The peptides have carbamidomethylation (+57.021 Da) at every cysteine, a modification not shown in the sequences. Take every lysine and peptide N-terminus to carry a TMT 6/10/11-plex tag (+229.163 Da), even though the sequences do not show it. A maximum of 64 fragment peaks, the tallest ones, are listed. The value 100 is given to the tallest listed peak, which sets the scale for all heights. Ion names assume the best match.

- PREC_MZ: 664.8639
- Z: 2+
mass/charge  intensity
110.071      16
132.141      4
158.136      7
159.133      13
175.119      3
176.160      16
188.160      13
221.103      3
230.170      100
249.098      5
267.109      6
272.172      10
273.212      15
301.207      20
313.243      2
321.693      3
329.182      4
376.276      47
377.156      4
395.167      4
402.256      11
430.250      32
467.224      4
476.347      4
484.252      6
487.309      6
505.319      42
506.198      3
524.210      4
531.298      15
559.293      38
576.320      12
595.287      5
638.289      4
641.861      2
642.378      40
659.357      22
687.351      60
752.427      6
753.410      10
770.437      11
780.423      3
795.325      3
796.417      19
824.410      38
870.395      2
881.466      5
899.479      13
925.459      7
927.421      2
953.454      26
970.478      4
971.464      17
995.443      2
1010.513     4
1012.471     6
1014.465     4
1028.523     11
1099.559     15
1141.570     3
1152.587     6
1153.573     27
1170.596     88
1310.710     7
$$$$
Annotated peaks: whole tag at 230.170, b4 at 687.351, y1 at 376.276, y2 at 505.319, y3 at 642.378, b5 at 824.410, b3 at 559.293, b2 at 430.250, b6 at 953.454, a4 at 659.357, b1 at 301.207, a5 at 796.417, immonium H at 110.071, a3 at 531.298, a1 at 273.212, y5 at 899.479, a2 at 402.256, y6 at 1028.523, y4 at 770.437, y4-NH3 at 753.410, a6 at 925.459, y4-H2O at 752.427, internal-HE at 267.109, y2-H2O at 487.309, y5-H2O at 881.466, internal-HE-H2O at 249.098, y6-H2O at 1010.513, internal-EEQH at 524.210, internal-EQH-H2O at 377.156, internal-EQH at 395.167
Putative IDs:
1) AEEQHEK: 0.99
Precursor mass error: -0.4 ppm
Explained intensity: 67%
Bonds covered: 6 of 6
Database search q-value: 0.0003
Organism: Homo sapiens

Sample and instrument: The sample comes from Homo sapiens. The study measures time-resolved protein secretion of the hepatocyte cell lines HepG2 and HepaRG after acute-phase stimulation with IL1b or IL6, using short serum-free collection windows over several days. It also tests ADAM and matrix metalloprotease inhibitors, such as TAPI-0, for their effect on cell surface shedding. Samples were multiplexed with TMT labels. Conditions of this sample: material: secretome (cell culture supernatant). Proteins were proteolysed with trypsin. The instrument used was Q Exactive.